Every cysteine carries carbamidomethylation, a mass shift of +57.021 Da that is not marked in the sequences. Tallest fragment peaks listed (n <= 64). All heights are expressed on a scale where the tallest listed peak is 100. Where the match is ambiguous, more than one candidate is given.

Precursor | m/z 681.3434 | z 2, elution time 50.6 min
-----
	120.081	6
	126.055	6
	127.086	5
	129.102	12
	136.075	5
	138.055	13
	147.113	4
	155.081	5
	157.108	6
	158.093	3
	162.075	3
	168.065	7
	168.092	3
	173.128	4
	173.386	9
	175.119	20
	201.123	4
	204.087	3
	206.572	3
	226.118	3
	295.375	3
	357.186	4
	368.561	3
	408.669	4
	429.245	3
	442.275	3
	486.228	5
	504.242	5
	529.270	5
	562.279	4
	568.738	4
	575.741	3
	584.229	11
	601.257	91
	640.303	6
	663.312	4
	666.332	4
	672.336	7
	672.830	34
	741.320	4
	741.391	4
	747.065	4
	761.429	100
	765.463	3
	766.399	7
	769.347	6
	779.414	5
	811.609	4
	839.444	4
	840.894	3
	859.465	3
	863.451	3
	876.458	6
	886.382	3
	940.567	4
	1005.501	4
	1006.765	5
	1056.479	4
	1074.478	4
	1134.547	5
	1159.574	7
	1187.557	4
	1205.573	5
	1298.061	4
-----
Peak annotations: 120.08 is imm(F), 157.11 is y1-18, 158.09 is y1-17, 173.13 is internal-SI-28, 175.12 is y1, 201.12 is internal-SI, 357.19 is b3, 429.25 is y4-17, 486.23 is b4, 584.23 is b5-17, 601.26 is b5, 672.34 is parent-18^2+, 672.83 is parent-17^2+, 761.43 is y7, 769.35 is b7, 876.46 is y8, 1005.50 is y9, 1056.48 is b10-18, 1074.48 is b10, 1134.55 is y10, 1159.57 is a11, 1187.56 is b11, 1205.57 is y11
Proposed peptide: RAEEDPAFASIR
Chance of being right: 0.99
Mods: none; Chemical formula: C58H92N18O20; Calculated mass: 1360.6735 Da; Precursor error: -0.9 ppm; Share of listed intensity explained: 65%; Bonds covered: 8 of 11; Order not fixed by the main ion series: P6-A7, F8-S10

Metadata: Sample conditions: organism: human gut microbiota; material: fecal microbes (stool). Cleaved with trypsin. Fragment spectra were generated by HCD and measured on Orbitrap Fusion.